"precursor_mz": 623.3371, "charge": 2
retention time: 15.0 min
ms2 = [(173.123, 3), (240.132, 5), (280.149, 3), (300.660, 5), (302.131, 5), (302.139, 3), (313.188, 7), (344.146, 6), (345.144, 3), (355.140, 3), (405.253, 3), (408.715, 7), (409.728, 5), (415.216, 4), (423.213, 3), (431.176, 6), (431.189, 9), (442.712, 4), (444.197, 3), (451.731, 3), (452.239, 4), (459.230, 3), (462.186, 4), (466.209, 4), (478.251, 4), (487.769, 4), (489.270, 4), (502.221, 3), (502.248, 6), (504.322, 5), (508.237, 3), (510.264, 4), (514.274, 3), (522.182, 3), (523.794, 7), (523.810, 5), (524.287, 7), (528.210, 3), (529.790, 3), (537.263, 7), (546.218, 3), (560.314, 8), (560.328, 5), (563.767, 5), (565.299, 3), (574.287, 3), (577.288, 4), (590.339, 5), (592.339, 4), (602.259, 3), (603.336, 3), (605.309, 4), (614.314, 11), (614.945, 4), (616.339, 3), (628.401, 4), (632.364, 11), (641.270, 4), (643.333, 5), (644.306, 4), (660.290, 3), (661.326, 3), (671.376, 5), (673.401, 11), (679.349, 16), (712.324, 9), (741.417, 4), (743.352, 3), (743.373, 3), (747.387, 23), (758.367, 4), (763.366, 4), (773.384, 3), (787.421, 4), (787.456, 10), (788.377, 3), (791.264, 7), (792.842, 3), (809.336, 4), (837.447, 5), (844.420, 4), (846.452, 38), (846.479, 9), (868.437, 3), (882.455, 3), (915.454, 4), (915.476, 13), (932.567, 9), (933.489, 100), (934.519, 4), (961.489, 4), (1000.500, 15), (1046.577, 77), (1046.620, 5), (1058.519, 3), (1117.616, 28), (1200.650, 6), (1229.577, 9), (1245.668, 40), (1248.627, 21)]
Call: [Carbamidomethyl]-AALSVDEVEKK
Estimated probability: 80%
Other contenders: something else [20%]
Precursor neutral mass: 1244.660 Da
Fragment matches:
933.489 → y8
1046.577 → y9
1245.668 → p
846.452 → y7
1117.616 → y10
747.387 → y6
915.476 → y8-H2O
632.364 → y5
614.314 → b6
523.794 → y9²⁺
313.188 → b3
431.176 → internal SVDE
344.146 → internal VDE
415.216 → y7-NH3²⁺
743.352 → b7

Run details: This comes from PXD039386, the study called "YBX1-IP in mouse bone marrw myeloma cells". Sample source (organism): Mus musculus. Sample conditions: material: bone marrow myeloma cells; treatment: immunoprecipitation with anti-YBX1 antibody; extract: YBX1 immunoprecipitate, in-gel trypsin digest. Protease used: trypsin. For these measurements the instrument was Q Exactive HF and fragmentation was done by CID.